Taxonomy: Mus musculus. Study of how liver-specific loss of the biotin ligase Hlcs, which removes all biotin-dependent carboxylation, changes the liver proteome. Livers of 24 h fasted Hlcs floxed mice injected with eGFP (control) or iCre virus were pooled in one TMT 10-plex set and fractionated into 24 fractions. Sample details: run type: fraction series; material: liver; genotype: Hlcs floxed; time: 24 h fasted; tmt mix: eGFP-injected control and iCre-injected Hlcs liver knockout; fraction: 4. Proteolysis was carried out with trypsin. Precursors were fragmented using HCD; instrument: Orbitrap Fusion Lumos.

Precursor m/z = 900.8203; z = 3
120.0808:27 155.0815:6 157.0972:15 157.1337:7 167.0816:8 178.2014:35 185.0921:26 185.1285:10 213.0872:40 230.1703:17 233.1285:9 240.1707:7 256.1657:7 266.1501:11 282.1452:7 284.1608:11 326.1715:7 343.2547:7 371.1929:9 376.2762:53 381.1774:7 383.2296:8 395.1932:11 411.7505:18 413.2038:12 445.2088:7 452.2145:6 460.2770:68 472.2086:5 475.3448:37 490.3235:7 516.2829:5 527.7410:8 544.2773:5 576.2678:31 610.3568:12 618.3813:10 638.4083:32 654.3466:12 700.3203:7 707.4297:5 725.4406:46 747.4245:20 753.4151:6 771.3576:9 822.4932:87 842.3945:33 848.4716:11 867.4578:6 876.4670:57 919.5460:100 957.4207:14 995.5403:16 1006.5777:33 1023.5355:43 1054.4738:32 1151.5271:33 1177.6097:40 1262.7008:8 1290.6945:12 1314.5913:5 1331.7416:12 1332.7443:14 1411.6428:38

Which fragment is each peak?
mz,ion
376.2762,y1 +K[+229.1629]
475.3448,y2 +V
638.4083,y3 +Y
725.4406,y4 +S
822.4932,y5 +P
411.7505,y5^2
919.5460,y6 +P
460.2770,y6^2
1006.5777,y7 +S
1331.7416,y10 +PDI
185.1285,b2 +LA
256.1657,b3 +A
371.1929,b4 +D
654.3466,b7 +PSV
753.4151,b8 +V
867.4578,b9 +N
707.4297,y4-H2O
157.1337,a2
157.0972,internal PS-CO
167.0816,internal PS-H2O
185.0921,internal PS
213.0872,internal DP
266.1501,internal PSV-H2O
282.1452,internal SPP
284.1608,internal PSV
326.1715,internal PDI
383.2296,internal PSVV
413.2038,internal PDIS
445.2088,internal PPSY
544.2773,internal PPSYV
610.3568,internal PSVVNL
120.0808,imm F
230.1703,cleaved tag
1332.7443,y10 13C

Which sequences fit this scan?
LAADPSVVNLGQGFPDISPPSYVK[+229.1629]
Reliability: 0.99
Other possibilities: n/a